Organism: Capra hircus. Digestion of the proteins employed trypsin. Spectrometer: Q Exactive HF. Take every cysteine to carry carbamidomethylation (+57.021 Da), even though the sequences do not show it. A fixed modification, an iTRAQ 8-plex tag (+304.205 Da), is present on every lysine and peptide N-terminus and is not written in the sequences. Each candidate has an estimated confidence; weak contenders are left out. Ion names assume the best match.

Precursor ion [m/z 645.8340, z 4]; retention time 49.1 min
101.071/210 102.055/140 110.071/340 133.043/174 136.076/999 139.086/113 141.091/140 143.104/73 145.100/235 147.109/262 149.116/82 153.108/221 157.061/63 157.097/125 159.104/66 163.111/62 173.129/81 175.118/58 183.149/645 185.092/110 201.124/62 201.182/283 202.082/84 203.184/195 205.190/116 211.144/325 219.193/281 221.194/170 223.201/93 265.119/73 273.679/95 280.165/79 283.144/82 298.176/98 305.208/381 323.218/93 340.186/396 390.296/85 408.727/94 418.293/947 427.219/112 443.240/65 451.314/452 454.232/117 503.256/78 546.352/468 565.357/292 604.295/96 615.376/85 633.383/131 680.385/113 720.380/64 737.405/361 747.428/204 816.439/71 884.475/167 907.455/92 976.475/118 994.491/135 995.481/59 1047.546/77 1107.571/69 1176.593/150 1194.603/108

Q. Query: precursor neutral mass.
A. Applying (m/z − 1.00728) × 4 yields 2579.307 Da.

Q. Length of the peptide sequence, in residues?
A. Number of residues: 17.

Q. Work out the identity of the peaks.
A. 451.314 = y1, 565.357 = y2, 680.385 = y3, 737.405 = y4, 884.475 = y5, 1047.546 = y6, 418.293 = b1, 546.352 = b2, 633.383 = b3, 747.428 = b4, 907.455 = b5, 994.491 = b6, 1107.571 = b7, 1194.603 = b8, 720.380 = y4-NH3, 615.376 = b3-H2O, 976.475 = b6-H2O, 390.296 = a1, 157.097 = int(SP-CO), 173.129 = int(SL-CO), 183.149 = int(PI-CO), 185.092 = int(SP), 201.124 = int(SL), 202.082 = int(SN), 211.144 = int(PI), 280.165 = int(LSP-H2O), 298.176 = int(LSP), 340.186 = int(PIE), 427.219 = int(SPIE), 101.071 = Imm-Q, 102.055 = Imm-E, 133.043 = Imm-C(cam), 136.076 = Imm-Y, 305.208 = whole tag

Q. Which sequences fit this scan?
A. IQSNCSLSPIEYFGDNK
Certainty: high, 99%

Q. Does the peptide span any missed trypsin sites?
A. It has none.

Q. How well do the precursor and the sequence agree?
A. The theoretical m/z is 645.8361, which gives an error of -3.2 ppm.

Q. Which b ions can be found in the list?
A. b1, b2, b3, b4, b5, b6, b7 and b8.